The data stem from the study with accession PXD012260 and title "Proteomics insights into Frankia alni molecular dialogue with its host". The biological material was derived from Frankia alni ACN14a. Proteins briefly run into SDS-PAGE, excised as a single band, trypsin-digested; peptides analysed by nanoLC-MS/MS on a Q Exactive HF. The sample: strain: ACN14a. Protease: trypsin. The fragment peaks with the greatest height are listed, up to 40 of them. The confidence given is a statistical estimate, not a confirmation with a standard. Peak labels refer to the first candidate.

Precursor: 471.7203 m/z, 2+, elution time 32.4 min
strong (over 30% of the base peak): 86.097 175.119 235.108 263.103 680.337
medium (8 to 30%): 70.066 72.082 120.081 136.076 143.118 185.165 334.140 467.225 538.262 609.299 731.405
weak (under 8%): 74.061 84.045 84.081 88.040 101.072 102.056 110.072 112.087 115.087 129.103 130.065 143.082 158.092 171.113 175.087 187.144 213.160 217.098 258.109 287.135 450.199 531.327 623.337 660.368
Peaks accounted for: y1 at 175.119, y3 at 467.225, y4 at 538.262, y5 at 609.299, y6 at 680.337, b2 at 263.103, b3 at 334.140, y1-17 at 158.092, y2-17 at 287.135, y3-17 at 450.199, a1 at 88.040, a2 at 235.108, internal AA-28 at 115.087, internal AA at 143.082, immonium E-18 at 84.045, immonium E at 102.056, immonium R-17 at 112.087, immonium F at 120.081, immonium Y at 136.076
Putative peptide: DFAAAYER 99%
Modified residues: none | Elemental formula: C42H59N11O14 | Mass error: +1.9 ppm | Source protein: Glutamyl-tRNA(Gln) amidotransferase subunit A (gatA, Q0RDI2) | Position in protein: 416-423 | Precursor neutral mass: 941.426 Da | Order not shown by the fragments: D1-F2, Y6-E7